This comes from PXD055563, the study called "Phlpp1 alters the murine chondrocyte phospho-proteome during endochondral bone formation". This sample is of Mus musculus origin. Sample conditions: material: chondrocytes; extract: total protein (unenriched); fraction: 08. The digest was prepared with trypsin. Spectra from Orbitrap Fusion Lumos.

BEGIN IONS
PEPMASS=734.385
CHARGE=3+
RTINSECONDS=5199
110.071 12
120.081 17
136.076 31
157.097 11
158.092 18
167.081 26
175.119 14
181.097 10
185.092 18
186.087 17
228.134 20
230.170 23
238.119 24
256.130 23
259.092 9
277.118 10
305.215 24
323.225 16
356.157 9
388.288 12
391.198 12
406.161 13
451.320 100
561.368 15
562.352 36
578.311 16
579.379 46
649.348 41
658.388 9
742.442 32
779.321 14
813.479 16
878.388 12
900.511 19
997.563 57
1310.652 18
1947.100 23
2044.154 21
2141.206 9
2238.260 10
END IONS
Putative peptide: NASTFEEVVQVPSAYQK[TMTpro], confident, 99%
Modifications: a TMTpro tag on K17
Chemical formula: C92[13C]7H154N22[15N]2O32
Calculated monoisotopic mass: 2200.1337 Da
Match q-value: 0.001
Source protein: Src substrate cortactin (Cttn, Q60598)
Residues: 320-336
Taxon: Mus musculus
Neutral mass: 2200.133 Da
Order taken from the database: N1-A2, S3-E7, V9-V11
Fragment matches:
451.32  y1
579.38  y2
742.44  y3
813.48  y4
900.51  y5
997.56  y6
186.09  b2
779.32  b7
878.39  b8
561.37  y2-H2O
562.35  y2-NH3
356.16  b4-H2O
158.09  a2
157.10  internal PS-CO
167.08  internal PS-H2O
185.09  internal PS
228.13  internal VQ
238.12  internal PSA-H2O
256.13  internal PSA
259.09  internal EE
277.12  internal FE
406.16  internal FEE
120.08  F immonium
136.08  Y immonium
305.22  intact tag